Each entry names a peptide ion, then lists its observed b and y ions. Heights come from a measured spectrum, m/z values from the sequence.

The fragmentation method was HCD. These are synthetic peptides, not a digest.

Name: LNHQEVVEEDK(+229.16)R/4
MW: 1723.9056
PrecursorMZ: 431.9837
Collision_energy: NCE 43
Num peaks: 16
175.119 20 y1
266.692 100 y2^2
311.651 1 b5^2
324.206 9 y3^2
365.193 13 b3
388.727 8 y4^2
453.248 18 y5^2
454.247 1 y9^3
493.252 7 b4
502.782 25 y6^2
532.377 5 y2
552.317 6 y7^2
616.838 4 y8^2
622.294 8 b5
680.867 3 y9^2
905.489 2 y5

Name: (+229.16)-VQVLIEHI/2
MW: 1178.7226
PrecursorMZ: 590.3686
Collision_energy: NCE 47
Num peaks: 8
269.161 28 y2
329.239 34 b1
398.203 2 y3
457.297 100 b2
556.366 92 b3
669.450 60 b4
782.534 11 b5
911.576 3 b6

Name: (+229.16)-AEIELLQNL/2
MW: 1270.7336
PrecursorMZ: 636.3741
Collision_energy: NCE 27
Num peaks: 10
132.102 4 y1
246.145 24 y2
374.203 16 y3
487.287 2 y4
543.334 4 b3
672.377 25 b4
785.461 100 b5
898.545 69 b6
1026.603 29 b7
1140.646 2 b8

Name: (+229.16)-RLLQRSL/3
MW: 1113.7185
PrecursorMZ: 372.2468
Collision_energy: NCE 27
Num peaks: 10
132.102 37 y1
193.639 39 b1^2
219.134 15 y2
250.181 7 b2^2
306.723 17 b3^2
370.753 26 b4^2
375.235 35 y3
503.294 100 y4
616.378 26 y5
729.462 13 y6

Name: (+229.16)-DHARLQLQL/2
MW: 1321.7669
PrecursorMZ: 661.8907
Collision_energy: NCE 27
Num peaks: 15
260.160 9 y2
345.197 70 b1
355.201 3 b4^2
373.245 5 y3
411.743 5 b5^2
475.772 14 b6^2
482.256 7 b2
532.314 26 b7^2
553.293 3 b3
596.343 100 b8^2
709.394 6 b4
841.525 5 y7
950.537 3 b6
978.584 42 y8
1063.621 5 b7

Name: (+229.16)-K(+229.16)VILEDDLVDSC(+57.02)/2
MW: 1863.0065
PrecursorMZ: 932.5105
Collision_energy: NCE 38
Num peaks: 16
179.048 16 y1
266.081 9 y2
381.107 1 y3
578.871 16 b6^2
587.428 7 b1
636.384 100 b7^2
686.497 5 b2
692.926 13 b8^2
742.460 2 b9^2
799.581 5 b3
799.974 5 b10^2
912.665 2 b4
1041.707 2 b5
1156.734 2 b6
1271.761 8 b7
1384.845 2 b8

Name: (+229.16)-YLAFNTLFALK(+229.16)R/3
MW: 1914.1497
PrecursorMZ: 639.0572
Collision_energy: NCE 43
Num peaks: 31
175.119 47 y1
266.692 2 y2^2
323.234 2 y3^2
358.753 4 y4^2
393.234 67 b1
432.287 5 y5^2
488.829 4 y6^2
506.318 63 b2
532.377 5 y2
539.353 2 y7^2
577.355 100 b3
596.374 3 y8^2
645.461 6 y3
669.908 6 y9^2
705.427 8 y10^2
716.498 13 y4
724.423 48 b4
761.969 6 y11^2
838.466 39 b5
863.566 22 y5
871.026 3 b11^2
939.514 18 b6
976.651 11 y6
1052.598 6 b7
1077.698 8 y7
1191.741 11 y8
1199.666 4 b8
1270.703 2 b9
1338.810 9 y9
1409.847 8 y10
1522.931 2 y11